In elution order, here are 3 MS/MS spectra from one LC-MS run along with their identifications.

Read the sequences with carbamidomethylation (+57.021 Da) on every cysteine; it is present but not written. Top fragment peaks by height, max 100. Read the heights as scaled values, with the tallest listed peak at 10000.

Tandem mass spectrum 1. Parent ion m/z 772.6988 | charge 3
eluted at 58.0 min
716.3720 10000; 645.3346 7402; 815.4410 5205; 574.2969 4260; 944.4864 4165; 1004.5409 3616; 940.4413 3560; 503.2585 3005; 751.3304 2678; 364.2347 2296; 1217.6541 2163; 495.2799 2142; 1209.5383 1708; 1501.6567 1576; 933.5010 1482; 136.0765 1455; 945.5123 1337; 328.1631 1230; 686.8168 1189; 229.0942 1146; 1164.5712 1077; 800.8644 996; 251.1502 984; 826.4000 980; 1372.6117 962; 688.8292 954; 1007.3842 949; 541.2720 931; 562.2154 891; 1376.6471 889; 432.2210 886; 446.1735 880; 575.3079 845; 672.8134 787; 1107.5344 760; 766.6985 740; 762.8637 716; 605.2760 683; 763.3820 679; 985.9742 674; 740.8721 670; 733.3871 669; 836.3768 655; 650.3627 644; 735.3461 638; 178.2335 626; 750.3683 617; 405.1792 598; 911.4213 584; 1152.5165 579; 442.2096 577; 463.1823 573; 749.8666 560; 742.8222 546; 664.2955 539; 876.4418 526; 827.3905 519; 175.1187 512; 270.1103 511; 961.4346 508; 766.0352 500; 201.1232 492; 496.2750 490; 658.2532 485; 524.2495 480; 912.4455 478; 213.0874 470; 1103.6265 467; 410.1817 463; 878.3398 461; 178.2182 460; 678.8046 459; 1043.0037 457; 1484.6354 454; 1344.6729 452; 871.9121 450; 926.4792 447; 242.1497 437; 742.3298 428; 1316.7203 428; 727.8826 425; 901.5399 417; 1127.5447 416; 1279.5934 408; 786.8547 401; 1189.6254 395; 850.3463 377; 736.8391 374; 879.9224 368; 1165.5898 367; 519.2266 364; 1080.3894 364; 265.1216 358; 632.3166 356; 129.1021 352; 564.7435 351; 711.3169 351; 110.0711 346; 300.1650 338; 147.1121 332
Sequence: IHIMPSM[Oxidation]NPDGYEVAAAAQER [0.98]
Elemental formula: C98H154N28O33S2; Matched intensity: 66%; Neutral mass: 2315.075 Da; Order not fixed by the main ion series: I1-H2, P5-M7, Q19-E20
Labelled peaks:
110.0711 imm(H)
136.0765 imm(Y)
175.1187 y1
213.0874 internal-PD
242.1497 internal-VAA
251.1502 b2
270.1103 internal-PDG
364.2347 b3
432.2210 y3
446.1735 internal-PSM[Oxidation]N
495.2799 b4
503.2585 y4
562.2154 internal-PDGYE
574.2969 y5
605.2760 b11^2
645.3346 y6
658.2532 internal-PSM[Oxidation]NPD
686.8168 b12^2
688.8292 y13^2
716.3720 y7
736.8391 y14-18^2
742.3298 b13-18^2
742.8222 b13-17^2
751.3304 b13^2
766.6985 parent-18^3
800.8644 b14^2
815.4410 y8
826.4000 b7
836.3768 b15^2
871.9121 b16^2
876.4418 b8-64
911.4213 y17^2
912.4455 a8
926.4792 y9-18
940.4413 b8
944.4864 y9
1107.5344 y10
1152.5165 b10
1164.5712 y11
1209.5383 b11
1279.5934 y12
1372.6117 b12
1376.6471 y13
1484.6354 b13-17
1501.6567 b13

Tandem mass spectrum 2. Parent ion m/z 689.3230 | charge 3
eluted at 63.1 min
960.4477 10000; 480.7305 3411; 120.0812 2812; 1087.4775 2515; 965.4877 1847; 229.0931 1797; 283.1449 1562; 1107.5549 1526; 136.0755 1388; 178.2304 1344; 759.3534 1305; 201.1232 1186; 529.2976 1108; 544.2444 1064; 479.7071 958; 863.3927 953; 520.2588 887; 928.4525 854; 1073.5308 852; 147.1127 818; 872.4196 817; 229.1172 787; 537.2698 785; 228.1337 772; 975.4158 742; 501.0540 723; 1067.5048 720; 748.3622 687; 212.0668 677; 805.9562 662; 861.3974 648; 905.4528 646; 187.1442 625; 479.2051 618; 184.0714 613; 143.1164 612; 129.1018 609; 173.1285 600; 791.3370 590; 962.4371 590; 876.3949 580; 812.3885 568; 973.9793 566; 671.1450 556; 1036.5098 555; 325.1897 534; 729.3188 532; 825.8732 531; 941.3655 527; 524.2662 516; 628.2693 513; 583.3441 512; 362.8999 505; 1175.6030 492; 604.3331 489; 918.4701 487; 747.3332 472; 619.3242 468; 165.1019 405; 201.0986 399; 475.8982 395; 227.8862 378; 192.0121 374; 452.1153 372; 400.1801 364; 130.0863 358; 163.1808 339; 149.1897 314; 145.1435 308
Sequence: NNPSTNYTTLPDEVMNQK [0.99]
Elemental formula: C86H136N24O33S; Matched intensity: 40%; Neutral mass: 2064.947 Da; Order not fixed by the main ion series: P3-N6, M15-Q17
Labelled peaks:
129.1018 y1-18
130.0863 y1-17
136.0755 imm(Y)
147.1127 y1
201.0986 a2
212.0668 b2-17
229.0931 b2
400.1801 internal-NPST
480.7305 y8^2
520.2588 y4
537.2698 y9^2
619.3242 y5
628.2693 b6
748.3622 y6
791.3370 b7
863.3927 y7
960.4477 y8
975.4158 b9-18
1073.5308 y9

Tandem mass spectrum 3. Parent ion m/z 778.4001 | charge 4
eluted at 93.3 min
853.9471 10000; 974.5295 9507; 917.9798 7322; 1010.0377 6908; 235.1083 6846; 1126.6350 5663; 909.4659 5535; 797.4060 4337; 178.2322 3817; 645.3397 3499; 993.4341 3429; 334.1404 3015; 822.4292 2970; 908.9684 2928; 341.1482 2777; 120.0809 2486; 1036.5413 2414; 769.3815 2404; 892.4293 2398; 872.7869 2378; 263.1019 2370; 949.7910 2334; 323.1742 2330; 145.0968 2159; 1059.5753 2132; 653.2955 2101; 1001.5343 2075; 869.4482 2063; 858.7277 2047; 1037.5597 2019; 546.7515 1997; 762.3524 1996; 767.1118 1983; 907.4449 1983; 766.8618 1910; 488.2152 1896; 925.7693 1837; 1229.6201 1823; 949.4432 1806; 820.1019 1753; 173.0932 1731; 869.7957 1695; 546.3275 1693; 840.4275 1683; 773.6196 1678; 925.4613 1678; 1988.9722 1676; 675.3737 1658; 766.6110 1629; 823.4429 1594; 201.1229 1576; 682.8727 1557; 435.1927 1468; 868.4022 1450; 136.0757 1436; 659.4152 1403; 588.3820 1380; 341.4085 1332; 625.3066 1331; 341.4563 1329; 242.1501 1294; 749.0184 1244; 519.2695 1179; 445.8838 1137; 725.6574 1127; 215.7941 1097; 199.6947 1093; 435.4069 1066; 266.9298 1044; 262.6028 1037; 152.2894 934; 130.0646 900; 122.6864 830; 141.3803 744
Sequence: TAFDAFPDQVAIQLNDTHPSLAIPELMR [0.90]
Elemental formula: C139H216N36O43S; Matched intensity: 56%; Neutral mass: 3109.571 Da; Order not fixed by the main ion series: T1-A2, F3-D4, A5-F6, P7-Q9, N15-D16, T17-H18, P19-I23, P24-R28
Labelled peaks:
120.0809 imm(F)
145.0968 a2
173.0932 b2
201.1229 internal-SL
235.1083 internal-FD-28
242.1501 internal-IQ
263.1019 internal-FD
323.1742 y5^2
334.1404 internal-AFD
341.1482 internal-PDQ
435.1927 b4
488.2152 b5-18
645.3397 y5
653.2955 b6
682.8727 y12^2
797.4060 y14^2
820.1019 y22^3
853.9471 y15^2
908.9684 y16-18^2
909.4659 y16-17^2
917.9798 y16^2
974.5295 y17^2
993.4341 b9
1001.5343 y18-17^2
1010.0377 y18^2
1059.5753 y19^2
1126.6350 y10

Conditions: Proteins were cut into peptides with trypsin. The mass spectrometer used was Orbitrap Fusion Lumos, with HCD as the fragmentation method.